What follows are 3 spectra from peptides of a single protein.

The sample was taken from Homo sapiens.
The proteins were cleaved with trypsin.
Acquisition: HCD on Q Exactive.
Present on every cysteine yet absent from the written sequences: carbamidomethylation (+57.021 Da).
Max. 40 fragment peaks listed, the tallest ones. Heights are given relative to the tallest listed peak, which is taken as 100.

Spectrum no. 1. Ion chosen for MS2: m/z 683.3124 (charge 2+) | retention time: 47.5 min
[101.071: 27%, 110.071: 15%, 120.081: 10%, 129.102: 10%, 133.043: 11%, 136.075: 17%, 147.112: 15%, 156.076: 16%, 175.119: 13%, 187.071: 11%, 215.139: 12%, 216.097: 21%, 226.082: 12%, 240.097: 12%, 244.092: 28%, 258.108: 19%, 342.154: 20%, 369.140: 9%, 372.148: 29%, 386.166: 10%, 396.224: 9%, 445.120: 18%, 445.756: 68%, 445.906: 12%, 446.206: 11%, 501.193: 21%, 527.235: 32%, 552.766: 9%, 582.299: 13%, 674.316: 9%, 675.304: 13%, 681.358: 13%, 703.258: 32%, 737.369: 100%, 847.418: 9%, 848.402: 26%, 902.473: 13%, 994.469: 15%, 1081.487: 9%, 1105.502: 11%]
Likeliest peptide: NEQEQPLGQWH (secure, 99%)
Annotated peaks: y6 = 737.369, y4 = 527.235, b3 = 372.148, b2 = 244.092, Q immonium = 101.071, y7-17 = 848.402, b4 = 501.193, a2 = 216.097, y2 = 342.154, internal-EQ = 258.108, y1 = 156.076, y8 = 994.469, H immonium = 110.071, internal-PLGQW = 582.299, b2-18 = 226.082, internal-EQ-18 = 240.097, y9-17 = 1105.502, internal-QEQ = 386.166, y9-18^2 = 552.766, internal-QPLG = 396.224

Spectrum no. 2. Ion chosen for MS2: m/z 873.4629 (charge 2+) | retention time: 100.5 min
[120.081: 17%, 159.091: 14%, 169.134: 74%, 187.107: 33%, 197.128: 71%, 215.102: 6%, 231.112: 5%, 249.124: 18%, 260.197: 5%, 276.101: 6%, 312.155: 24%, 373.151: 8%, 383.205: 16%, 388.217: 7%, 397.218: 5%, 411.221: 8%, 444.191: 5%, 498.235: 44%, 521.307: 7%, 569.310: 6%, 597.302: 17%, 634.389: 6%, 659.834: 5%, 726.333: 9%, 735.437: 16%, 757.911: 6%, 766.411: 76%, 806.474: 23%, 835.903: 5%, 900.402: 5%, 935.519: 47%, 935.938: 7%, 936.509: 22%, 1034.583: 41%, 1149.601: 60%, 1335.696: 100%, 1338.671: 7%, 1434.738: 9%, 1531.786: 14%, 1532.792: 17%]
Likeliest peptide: DVPVWDVEATLNFLK (secure, 99%)
Annotated peaks: y11 = 1335.696, y13^2 = 766.411, internal-VP-28 = 169.134, internal-VP = 197.128, y10 = 1149.601, y8 = 935.519, internal-PVWD = 498.235, y9 = 1034.583, a2 = 187.107, b3 = 312.155, y7 = 806.474, F immonium = 120.081, b5 = 597.302, y6 = 735.437, internal-PVW = 383.205, W immonium = 159.091, y12 = 1434.738, b4 = 411.221, y4 = 521.307, b2 = 215.102, y5 = 634.389, a5 = 569.310, y2 = 260.197, y11-17^2 = 659.834

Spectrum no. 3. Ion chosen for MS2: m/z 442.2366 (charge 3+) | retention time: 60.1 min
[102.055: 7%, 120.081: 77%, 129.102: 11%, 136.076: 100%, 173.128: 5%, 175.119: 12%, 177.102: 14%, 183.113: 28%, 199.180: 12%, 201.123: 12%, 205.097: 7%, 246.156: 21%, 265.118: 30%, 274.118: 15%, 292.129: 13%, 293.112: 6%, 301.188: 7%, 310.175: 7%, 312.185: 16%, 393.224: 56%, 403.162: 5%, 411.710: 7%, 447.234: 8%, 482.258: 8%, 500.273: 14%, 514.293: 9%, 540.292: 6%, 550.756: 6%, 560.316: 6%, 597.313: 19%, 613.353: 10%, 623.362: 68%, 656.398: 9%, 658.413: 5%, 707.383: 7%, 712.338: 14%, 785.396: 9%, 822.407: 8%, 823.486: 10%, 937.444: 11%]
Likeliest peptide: KLEEIDGFFAR (secure, 99%)
Annotated peaks: F immonium = 120.081, y3 = 393.224, y2 = 246.156, y5 = 597.313, b4 = 500.273, y6 = 712.338, y1 = 175.119, y8-17 = 937.444, b5 = 613.353, b7 = 785.396, b4-18 = 482.258, E immonium = 102.055, y4 = 540.292

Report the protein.
Sulfhydryl oxidase 1 (QSOX1, O00391).

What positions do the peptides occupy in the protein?
KLEEIDGFFAR (172-182), DVPVWDVEATLNFLK (518-532), NEQEQPLGQWH (631-641).

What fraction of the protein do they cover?
In residues: 37 of 747, or 5%.